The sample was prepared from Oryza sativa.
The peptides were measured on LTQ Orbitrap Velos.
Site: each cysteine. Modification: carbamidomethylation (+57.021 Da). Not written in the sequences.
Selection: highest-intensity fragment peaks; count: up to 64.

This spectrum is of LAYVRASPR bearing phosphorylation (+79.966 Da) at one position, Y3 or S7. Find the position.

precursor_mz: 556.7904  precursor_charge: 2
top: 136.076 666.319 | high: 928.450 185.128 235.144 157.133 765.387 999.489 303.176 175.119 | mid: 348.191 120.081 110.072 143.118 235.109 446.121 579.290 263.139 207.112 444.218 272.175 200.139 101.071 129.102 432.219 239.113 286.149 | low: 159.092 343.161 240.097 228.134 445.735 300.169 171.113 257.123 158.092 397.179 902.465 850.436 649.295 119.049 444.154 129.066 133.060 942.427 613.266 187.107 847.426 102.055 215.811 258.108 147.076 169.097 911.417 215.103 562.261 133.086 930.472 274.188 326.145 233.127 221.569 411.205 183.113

S7 is the modified position, so the peptide reads LAYVRAS[Phospho]PR. A fit to b3 at 348.191 and y6 at 765.387 is obtained with S7 and not with Y3.

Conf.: 95%
Ion assignments:
- y1, 175.119
- y2, 272.175
- y5, 666.319
- y6, 765.387
- y7, 928.450
- y8, 999.489
- b2, 185.128
- b3, 348.191
- y1-NH3, 158.092
- y5-NH3, 649.295
- y7-NH3, 911.417
- a2, 157.133
- int AY-CO, 207.112
- int AY, 235.109
- int YV-CO, 235.144
- int YV, 263.139
- Y immonium, 136.076